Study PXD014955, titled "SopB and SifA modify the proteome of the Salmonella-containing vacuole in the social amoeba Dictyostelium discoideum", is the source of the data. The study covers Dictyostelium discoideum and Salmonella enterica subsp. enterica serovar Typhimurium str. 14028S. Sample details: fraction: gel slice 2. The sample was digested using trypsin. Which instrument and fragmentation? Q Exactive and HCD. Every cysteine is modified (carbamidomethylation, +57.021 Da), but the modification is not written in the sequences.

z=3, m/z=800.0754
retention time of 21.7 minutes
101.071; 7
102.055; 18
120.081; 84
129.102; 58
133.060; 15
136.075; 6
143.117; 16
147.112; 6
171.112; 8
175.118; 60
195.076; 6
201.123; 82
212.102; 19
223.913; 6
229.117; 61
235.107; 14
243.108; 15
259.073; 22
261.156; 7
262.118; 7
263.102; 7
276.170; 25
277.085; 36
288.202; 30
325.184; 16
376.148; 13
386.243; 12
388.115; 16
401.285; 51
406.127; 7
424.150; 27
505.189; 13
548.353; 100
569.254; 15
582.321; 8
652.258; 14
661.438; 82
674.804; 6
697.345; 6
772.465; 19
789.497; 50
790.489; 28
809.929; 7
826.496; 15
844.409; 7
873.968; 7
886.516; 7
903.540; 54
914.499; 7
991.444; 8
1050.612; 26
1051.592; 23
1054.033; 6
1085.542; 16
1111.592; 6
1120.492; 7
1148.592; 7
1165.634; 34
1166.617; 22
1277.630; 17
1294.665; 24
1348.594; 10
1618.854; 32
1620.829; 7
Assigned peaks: 175.12 [y1 +R], 288.20 [y2 +I], 401.29 [y3 +L], 548.35 [y4 +F], 661.44 [y5 +L], 789.50 [y6 +Q], 903.54 [y7 +N], 1050.61 [y8 +F], 1165.63 [y9 +D], 1294.67 [y10 +E], 1618.85 [y13 +PNI], 809.93 [y13++], 873.97 [y14++ +K], 1085.54 [y17++ +M[Oxidation]EF], 229.12 [b2 +VE], 376.15 [b3 +M[Oxidation]], 505.19 [b4 +E], 652.26 [b5 +F], 991.44 [b8 +KPN], 1348.59 [b11 +IED], 674.80 [b11++], 772.47 [y6-NH3], 886.52 [y7-NH3], 1148.59 [y9-NH3], 1277.63 [y10-NH3], 201.12 [a2], 212.10 [int PN], 235.11 [int DF-CO], 243.11 [int NQ], 259.07 [int EM[Oxidation]-H2O], 261.16 [int LF], 262.12 [int FN], 263.10 [int DF], 276.17 [int FK], 277.09 [int EM[Oxidation]], 325.18 [int PNI], 388.12 [int EM[Oxidation]E-H2O], 406.13 [int EM[Oxidation]E], 424.15 [int M[Oxidation]EF], 569.25 [int PNIED], 101.07 [Q immonium], 102.06 [E immonium], 120.08 [F immonium]
Match: VEM[Oxidation]EFKPNIEDFNQLFLIR
P(correct): 99%
Modifications: oxidation on M3; Error: +0.2 ppm; Intensity explained: 81%; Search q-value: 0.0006; Source protein: Uncharacterized protein (DDB_G0273247, Q557C7); Residues: 455-473; Neutral mass: 2397.204 Da; Residues whose order the peaks leave open: V1-E2, P7-N8